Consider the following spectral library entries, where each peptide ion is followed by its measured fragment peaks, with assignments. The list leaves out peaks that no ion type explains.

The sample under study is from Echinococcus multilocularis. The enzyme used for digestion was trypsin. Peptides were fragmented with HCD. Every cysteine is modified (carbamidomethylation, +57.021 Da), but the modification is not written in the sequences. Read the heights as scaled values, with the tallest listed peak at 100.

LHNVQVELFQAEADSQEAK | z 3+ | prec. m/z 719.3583
1223.543 : 12% [y11]; 1080.582 : 15% [b9]
1076.482 : 13% [y10]; 1059.458 : 34% [y10-NH3]
1058.477 : 9% [y10-H2O]; 948.426 : 90% [y9]
933.516 : 72% [b8]; 916.486 : 9% [b8-NH3]
915.496 : 9% [b8-H2O]; 905.522 : 9% [a8]
877.390 : 63% [y8]; 820.431 : 100% [b7]
803.399 : 10% [b7-NH3]; 792.432 : 9% [a7]
748.347 : 70% [y7]; 691.386 : 42% [b6]
677.309 : 42% [y6]; 592.320 : 48% [b5]
575.298 : 9% [b5-NH3]; 562.283 : 51% [y5]
529.741 : 13% [y10-H2O²⁺]; 467.260 : 10% [b8²⁺]
464.262 : 30% [b4]; 458.225 : 10% [y4-NH3]
410.717 : 14% [b7²⁺]; 365.193 : 23% [b3]
347.194 : 14% [y3]; 345.142 : 9% [internal-SQE]
342.178 : 9% [internal-NVQ]; 329.182 : 19% [y3-H2O]
296.664 : 8% [b5²⁺]; 276.134 : 39% [internal-FQ]
261.160 : 12% [internal-LF]; 251.150 : 40% [b2]
243.135 : 8% [internal-EL]; 233.165 : 17% [internal-LF-CO]
229.117 : 17% [internal-VE]; 218.150 : 33% [y2]
216.098 : 12% [internal-SQ]; 215.138 : 14% [internal-EL-CO]
201.123 : 19% [y2-NH3]; 201.087 : 24% [internal-AE]
200.139 : 13% [y2-H2O]; 183.077 : 11% [internal-AE-H2O]
173.092 : 13% [internal-AE-CO]
Conf.: 99%

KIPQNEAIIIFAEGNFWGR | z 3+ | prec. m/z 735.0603
1196.583 : 27% [y10]; 1120.669 : 21% [b10]
1083.502 : 99% [y9]; 1007.589 : 83% [b9]
936.432 : 100% [y8]; 894.504 : 99% [b8]
877.478 : 9% [b8-NH3]; 865.397 : 90% [y7]
847.385 : 11% [y7-H2O]; 781.420 : 37% [b7]
719.332 : 8% [y6-NH3]; 710.381 : 11% [b6]
679.330 : 21% [y5]; 653.325 : 50% [internal-PQNEAI]
565.287 : 20% [y4]; 540.241 : 38% [internal-PQNEA]
504.297 : 12% [b9²⁺]; 469.205 : 26% [internal-PQNE]
447.755 : 9% [b8²⁺]; 418.220 : 29% [y3]
401.194 : 10% [y3-NH3]; 391.213 : 9% [b7²⁺]
340.158 : 17% [internal-PQN]; 315.130 : 11% [internal-NEA]
261.160 : 11% [internal-IF]; 233.165 : 16% [internal-IF-CO]
232.140 : 37% [y2]; 227.176 : 9% [internal-II]
226.119 : 21% [internal-PQ]; 219.114 : 18% [internal-FA]
211.144 : 9% [internal-IP]; 201.087 : 12% [internal-EA]
199.180 : 19% [internal-II-CO]; 191.118 : 21% [internal-FA-CO]
183.150 : 12% [internal-IP-CO]; 175.119 : 45% [y1]
159.092 : 20% [immonium W]
Conf.: 99%

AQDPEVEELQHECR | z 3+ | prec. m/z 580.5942
1328.579 : 14% [y10]; 1199.545 : 48% [y9]
1100.477 : 92% [y8]; 971.435 : 52% [y7]
842.388 : 53% [y6]; 770.837 : 15% [y12²⁺]
729.303 : 45% [y5]; 713.324 : 73% [y11²⁺]
601.251 : 89% [y4]; 600.278 : 33% [y9²⁺]
550.744 : 17% [y8²⁺]; 464.190 : 31% [y3]
441.199 : 16% [internal-DPEV]; 342.129 : 62% [internal-DPE]
335.148 : 56% [y2]; 326.171 : 28% [internal-PEV]
324.119 : 17% [internal-DPE-H2O]; 315.130 : 43% [b3]
298.104 : 32% [b3-NH3]; 200.103 : 86% [b2]
183.076 : 87% [b2-NH3]; 175.119 : 100% [y1]
Conf.: 99%